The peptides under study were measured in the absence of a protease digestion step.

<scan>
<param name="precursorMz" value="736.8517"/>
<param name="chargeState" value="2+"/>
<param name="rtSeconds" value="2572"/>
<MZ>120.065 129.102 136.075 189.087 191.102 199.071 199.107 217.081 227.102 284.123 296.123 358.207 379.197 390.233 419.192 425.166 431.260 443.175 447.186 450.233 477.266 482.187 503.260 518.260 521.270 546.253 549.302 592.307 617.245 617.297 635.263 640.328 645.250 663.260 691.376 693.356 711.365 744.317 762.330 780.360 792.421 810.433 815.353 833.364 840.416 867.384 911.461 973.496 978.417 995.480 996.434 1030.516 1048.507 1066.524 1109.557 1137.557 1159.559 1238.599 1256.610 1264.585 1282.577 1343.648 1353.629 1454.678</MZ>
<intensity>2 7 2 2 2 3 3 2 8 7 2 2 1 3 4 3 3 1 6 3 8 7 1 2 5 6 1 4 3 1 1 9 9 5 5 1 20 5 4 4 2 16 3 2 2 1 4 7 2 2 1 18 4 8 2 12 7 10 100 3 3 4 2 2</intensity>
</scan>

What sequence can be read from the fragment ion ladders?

Precursor: m/z 736.8517; charge: 2+; neutral mass: 1471.689 Da.

Here is the y series, read from the C-terminus and starting from water plus a proton (19.018):
y1 120.065: +101.047 = T
y2 191.102: +71.037 = A
y4 390.233: +199.131 = perhaps A + K (order unknown)
y5 477.266: +87.033 = S
y6 640.328: +163.062 = Y
y7 711.365: +71.037 = A
y8 810.433: +99.068 = V
y9 973.496: +163.063 = Y
y10 1030.516: +57.020 = G
y11 1159.559: +129.043 = E
y12 1256.610: +97.051 = P
y13 1343.648: +87.038 = S
Step from the final y ion to the whole peptide (MH+): 129.05 = E

b-ion ladder, read starting at the N-terminus, from a single proton (1.007):
b2 217.081: +216.074 = perhaps C + L/I, or D + T, or E + S (order unknown)
b4 443.175: +226.094 = perhaps E + P (order unknown)
b6 663.260: +220.085 = perhaps G + Y (order unknown)
b7 762.330: +99.070 = V
b8 833.364: +71.034 = A
b9 996.434: +163.070 = Y
b? 1353.629: +357.195 = an unresolved gap
From the final b ion to the whole peptide (MH+ minus water): 101.06 = T

Putting the steps together: ESPEGYVAYS[gap 199.131]AT. This is not a full sequence.

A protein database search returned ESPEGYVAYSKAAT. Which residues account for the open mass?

Gap 199.131 -> KA (199.132)
Its calculated mass is 1471.683 Da, and the precursor gives 1471.689.

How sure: confident
Peaks accounted for: {"y12": 1256.61, "y7": 711.37, "y10": 1030.52, "y8": 810.43, "y12-H2O": 1238.60, "y6": 640.33, "b6-H2O": 645.25, "y5": 477.27, "internal PE": 227.10, "y9": 973.50, "y11": 1159.56, "b5-H2O": 482.19, "internal PEG": 284.12, "internal PEGY": 447.19, "internal PEGYV": 546.25, "b7-H2O": 744.32, "b6": 663.26, "b7": 762.33, "y13": 1343.65, "b8-H2O": 815.35, "internal AYSK": 450.23, "y4": 390.23, "internal PE-CO": 199.11, "b12-H2O": 1264.59, "b2-H2O": 199.07, "b4-H2O": 425.17, "b3-H2O": 296.12, "a2": 189.09, "b2": 217.08, "b8": 833.36, "imm(Y)": 136.08, "b9-H2O": 978.42, "y2": 191.10, "y1": 120.07, "y8-H2O": 792.42, "b13": 1353.63, "internal SKAA": 358.21, "a6": 635.26, "b9": 996.43, "b4": 443.18, "y7-H2O": 693.36, "internal YSK": 379.20}